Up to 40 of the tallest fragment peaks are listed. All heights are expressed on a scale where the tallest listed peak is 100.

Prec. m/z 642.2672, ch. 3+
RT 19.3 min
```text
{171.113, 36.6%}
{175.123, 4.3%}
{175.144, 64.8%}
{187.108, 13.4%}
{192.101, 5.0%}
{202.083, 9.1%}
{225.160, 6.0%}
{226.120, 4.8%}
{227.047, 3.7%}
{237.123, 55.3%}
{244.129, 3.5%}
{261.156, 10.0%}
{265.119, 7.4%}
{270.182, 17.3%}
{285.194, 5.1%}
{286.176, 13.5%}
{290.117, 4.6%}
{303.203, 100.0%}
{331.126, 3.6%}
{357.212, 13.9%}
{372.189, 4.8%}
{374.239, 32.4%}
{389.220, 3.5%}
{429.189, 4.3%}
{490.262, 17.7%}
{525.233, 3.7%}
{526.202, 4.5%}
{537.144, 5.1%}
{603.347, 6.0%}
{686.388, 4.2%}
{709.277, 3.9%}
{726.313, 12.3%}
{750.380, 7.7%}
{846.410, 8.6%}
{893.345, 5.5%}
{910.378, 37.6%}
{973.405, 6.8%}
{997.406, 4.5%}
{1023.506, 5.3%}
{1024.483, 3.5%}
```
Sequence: TYSNEC[+57.0215]M[+15.9949]LC[+57.0215]M[+15.9949]LTQNK (near certain)
Chemical formula: C76H125N21O29S4 | Matched intensity: 24% | Cleavages seen: 7 of 14 | Precursor neutral mass: 1923.780 Da
Fragment annotation: 261.156 (y(2)), 389.220 (y(3)), 490.262 (y(4)), 603.347 (y(5)), 750.380 (y(6)), 1023.506 (y(8)), 265.119 (b(2)), 244.129 (y(2)-17), 372.189 (y(3)-17), 686.388 (y(6)-64), 846.410 (y(7)-64), 237.123 (a(2)), 331.126 (int. SNE)

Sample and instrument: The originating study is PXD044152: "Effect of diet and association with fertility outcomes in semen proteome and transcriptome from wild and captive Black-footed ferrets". The sample under study is from Mustela nigripes. Semen pellets lysed in RIPA buffer with protease/phosphatase inhibitors; S-Trap tryptic digestion; C18 nanoLC (60 min) on Orbitrap Exploris 480, data-dependent top-30 HCD acquisition; label-free quantification with MSFragger/IonQuant. Sample conditions: material: semen (pooled by diet group); method: C18 nanoLC 60 min, Orbitrap Exploris 480, data-dependent acquisition. Protease for the digest: trypsin.